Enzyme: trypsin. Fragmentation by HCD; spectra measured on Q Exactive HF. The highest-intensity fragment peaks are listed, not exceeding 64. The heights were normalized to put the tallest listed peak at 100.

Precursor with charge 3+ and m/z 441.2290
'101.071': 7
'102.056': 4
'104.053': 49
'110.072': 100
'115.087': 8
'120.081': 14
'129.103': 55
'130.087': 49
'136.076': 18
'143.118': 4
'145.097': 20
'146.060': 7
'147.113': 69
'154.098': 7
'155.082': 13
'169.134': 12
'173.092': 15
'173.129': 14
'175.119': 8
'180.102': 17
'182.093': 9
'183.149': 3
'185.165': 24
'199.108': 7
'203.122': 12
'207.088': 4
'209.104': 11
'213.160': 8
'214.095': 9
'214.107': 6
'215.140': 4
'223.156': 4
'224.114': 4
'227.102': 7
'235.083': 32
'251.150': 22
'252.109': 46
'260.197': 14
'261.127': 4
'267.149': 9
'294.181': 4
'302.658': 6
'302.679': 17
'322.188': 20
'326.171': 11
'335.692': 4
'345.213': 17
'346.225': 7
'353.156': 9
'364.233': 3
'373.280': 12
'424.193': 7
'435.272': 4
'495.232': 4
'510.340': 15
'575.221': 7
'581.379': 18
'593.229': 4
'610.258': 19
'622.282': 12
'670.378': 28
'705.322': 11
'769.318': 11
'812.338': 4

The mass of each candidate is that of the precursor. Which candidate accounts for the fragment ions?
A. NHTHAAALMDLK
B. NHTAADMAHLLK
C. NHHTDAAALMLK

(B)
b and y ions that find a matching peak: 4 for A, 11 for B and 3 for C.

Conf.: 99%
Assigned peaks:
110.072 → H immonium
147.113 → y1
129.103 → y1-H2O
130.087 → y1-NH3
104.053 → M immonium
252.109 → b2
235.083 → b2-NH3
251.150 → internal-HL
322.188 → internal-AHL
145.097 → internal-TA-CO
610.258 → b6
581.379 → y5
173.092 → internal-TA
510.340 → y4
260.197 → y2
155.082 → internal-TA-H2O
373.280 → y3
209.104 → internal-AH
353.156 → b3
424.193 → b4
812.338 → b8
593.229 → b6-NH3
495.232 → b5
223.156 → internal-HL-CO
224.114 → a2
435.272 → internal-AHLL
364.233 → internal-HLL